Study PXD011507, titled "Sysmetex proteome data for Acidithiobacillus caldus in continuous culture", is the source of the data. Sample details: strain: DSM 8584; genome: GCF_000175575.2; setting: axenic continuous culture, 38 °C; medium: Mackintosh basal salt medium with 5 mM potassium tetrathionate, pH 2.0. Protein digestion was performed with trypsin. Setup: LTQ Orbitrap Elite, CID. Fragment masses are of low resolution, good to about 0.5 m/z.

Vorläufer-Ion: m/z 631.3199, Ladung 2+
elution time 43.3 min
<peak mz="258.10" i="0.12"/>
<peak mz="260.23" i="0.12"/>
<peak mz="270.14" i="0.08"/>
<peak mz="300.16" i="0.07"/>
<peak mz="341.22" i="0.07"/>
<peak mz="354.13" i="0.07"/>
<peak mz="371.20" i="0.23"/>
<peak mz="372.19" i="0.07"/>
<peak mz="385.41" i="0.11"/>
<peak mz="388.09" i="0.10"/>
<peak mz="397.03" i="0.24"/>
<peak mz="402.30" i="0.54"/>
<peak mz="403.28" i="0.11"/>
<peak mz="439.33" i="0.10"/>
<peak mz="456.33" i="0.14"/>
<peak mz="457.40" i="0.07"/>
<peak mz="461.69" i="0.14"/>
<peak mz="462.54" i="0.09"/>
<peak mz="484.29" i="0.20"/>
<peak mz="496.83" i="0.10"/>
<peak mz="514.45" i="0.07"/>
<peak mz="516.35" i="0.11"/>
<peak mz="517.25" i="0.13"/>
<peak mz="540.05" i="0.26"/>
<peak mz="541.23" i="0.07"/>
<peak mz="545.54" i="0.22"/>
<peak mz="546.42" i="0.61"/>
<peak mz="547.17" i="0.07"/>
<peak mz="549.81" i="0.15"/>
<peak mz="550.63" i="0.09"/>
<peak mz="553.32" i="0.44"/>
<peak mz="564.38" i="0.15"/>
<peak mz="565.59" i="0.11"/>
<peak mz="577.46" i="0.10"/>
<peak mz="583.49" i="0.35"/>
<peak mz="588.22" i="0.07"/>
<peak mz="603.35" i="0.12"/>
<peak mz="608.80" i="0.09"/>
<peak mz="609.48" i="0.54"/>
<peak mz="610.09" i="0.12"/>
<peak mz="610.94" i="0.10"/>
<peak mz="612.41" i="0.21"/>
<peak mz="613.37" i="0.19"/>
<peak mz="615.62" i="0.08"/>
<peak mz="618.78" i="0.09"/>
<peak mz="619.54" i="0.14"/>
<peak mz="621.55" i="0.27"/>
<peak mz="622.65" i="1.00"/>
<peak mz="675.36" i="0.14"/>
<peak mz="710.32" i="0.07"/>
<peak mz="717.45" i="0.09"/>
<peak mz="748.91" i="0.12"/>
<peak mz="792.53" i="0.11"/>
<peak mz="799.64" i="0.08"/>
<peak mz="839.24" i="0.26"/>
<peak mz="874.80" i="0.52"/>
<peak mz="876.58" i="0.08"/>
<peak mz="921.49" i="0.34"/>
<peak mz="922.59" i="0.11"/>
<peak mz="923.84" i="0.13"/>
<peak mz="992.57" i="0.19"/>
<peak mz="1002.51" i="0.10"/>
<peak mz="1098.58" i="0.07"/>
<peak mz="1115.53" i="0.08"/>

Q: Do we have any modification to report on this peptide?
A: Yes, the peptide is modified: oxidation on M6.

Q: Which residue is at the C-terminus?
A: K, lysine.

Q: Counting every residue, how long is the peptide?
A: It has 12 residues.

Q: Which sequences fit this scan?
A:
#1 GVIAGM[+15.9949]NPMDLK (confident, 98%)

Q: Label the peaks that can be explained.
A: y2 260.23, b3 270.14, b4 341.22, y9^2+ 496.83, b6 545.54, y10^2+ 553.32, y5 603.35, prec-18^2+ 622.65, y6 717.45, y8 921.49, y8 13C 922.59, y9 992.57, b10 1002.51, b11-17 1098.58, b11 1115.53

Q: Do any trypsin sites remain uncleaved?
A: No missed cleavages.

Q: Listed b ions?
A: b3, b4, b6, b10 and b11.